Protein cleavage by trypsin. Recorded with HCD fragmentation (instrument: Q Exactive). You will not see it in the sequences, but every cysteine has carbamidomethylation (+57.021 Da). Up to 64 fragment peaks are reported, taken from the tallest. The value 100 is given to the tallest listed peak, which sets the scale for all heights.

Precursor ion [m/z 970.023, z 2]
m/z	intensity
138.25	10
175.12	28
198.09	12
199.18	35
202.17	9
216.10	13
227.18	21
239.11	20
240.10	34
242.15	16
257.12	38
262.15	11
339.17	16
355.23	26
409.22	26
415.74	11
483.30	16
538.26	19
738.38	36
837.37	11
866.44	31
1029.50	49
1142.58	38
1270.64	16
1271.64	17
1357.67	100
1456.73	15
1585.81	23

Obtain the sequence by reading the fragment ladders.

The neutral mass calculated from the precursor m/z 970.023 and charge 2+ is 1938.031 Da.

y ladder, starting at 19.018 for water plus a proton, read from the C-terminus:
y1 175.12: +156.10 = R
y2 262.15: +87.03 = S
y3 409.22: +147.07 = F
y4 538.26: +129.04 = E
y6 738.38: +200.12 = a gap that could be L/I + S, or T + V
y7 866.44: +128.06 = Q
y8 1029.50: +163.06 = Y
y9 1142.58: +113.08 = L/I
y10 1270.64: +128.06 = Q
y11 1357.67: +87.03 = S
y12 1456.73: +99.06 = V
Difference between MH+ and the last y ion: 482.31 = residues not identified by this step

b-ion ladder, read starting at the N-terminus, from a single proton (1.007):
b2 227.18: +226.17 = perhaps L/I + L/I
b3 355.23: +128.05 = Q
b4 483.30: +128.07 = Q

From these steps alone: {226.17}QQVSQLYQ{200.12}EFSR. L is written for L/I.

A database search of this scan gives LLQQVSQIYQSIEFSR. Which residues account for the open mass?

226.17 Da is LL, whose residues add up to 226.168.
200.12 Da is SI, whose residues add up to 200.116.
The peptide's calculated mass is 1938.021 Da.

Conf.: very high, 99%
Peak identities: 175.12: y1, 262.15: y2, 409.22: y3, 538.26: y4, 738.38: y6, 866.44: y7, 1029.50: y8, 1142.58: y9, 1270.64: y10, 1357.67: y11, 1456.73: y12, 227.18: b2, 355.23: b3, 483.30: b4, 1271.64: b11-17, 199.18: a2, 198.09: SQ-18 internal, 216.10: SQ internal, 242.15: LQ internal, 257.12: QQ internal